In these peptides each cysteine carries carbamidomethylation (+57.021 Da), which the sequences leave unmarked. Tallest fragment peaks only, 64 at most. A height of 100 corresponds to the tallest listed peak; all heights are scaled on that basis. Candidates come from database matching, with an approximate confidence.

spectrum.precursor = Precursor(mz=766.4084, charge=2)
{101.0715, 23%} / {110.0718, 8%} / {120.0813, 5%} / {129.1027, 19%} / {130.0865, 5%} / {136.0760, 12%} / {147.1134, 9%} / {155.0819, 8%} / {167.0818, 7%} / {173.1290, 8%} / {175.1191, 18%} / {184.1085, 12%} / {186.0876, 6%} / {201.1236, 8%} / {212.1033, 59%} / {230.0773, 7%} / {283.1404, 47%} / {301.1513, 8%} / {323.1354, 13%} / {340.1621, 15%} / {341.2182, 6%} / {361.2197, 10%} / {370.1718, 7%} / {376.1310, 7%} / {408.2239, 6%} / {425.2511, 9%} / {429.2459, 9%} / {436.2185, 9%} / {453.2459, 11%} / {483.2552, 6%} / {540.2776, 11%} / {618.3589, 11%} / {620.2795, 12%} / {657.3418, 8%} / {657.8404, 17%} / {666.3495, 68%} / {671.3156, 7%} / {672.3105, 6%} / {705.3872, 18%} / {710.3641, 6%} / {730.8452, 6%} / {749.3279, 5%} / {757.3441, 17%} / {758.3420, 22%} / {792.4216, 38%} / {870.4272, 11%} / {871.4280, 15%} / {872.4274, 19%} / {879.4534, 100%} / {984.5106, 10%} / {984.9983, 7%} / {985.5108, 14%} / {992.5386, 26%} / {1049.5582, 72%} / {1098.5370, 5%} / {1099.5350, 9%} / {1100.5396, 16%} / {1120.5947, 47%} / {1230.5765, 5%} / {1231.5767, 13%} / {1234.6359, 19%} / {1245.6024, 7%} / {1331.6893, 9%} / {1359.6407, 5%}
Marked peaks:
y1 +R 175.1191
y3 +SV 361.2197
y6 +GTV 618.3589
y7 +S 705.3872
y8 +S 792.4216
y9 +S 879.4534
y10 +L 992.5386
y11 +G 1049.5582
y12 +A 1120.5947
y13 +N 1234.6359
y14 +P 1331.6893
y14++ 666.3495
b2 +LS 201.1236
b5 +PNA 483.2552
b6 +G 540.2776
y14-H2O++ 657.3418
y14-NH3++ 657.8404
a2 173.1290
internal PN-CO 184.1085
internal NA 186.0876
internal PN 212.1033
internal PNA 283.1404
internal PNAG 340.1621
internal SPNA 370.1718
internal PNAGL 453.2459
Assignment: LSPNAGLSSSGTVSVR
How sure: near certain
Theoretical neutral mass: 1530.8002 Da | Mass error: +1.3 ppm | Share of listed intensity explained: 62% | Protein match: Dystrophin-like (LOC116295253, A0A6P8HTY3) | Neutral mass: 1530.802 Da
Further peaks fit a co-eluting peptide: ATQMDIIHAENMR/2 at m/z 765.36, with b3 301.1513, y5 620.2795, y6 757.3441, y7 870.4272, y9 1098.5370

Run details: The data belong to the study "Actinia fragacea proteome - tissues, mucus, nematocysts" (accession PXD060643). The sample material stems from Actinia fragacea. Conditions of this sample: extract: SDT buffer protein extract, trypsin digest. Peptides were generated by digestion with trypsin. For these measurements the instrument was Q Exactive HF and fragmentation was done by HCD.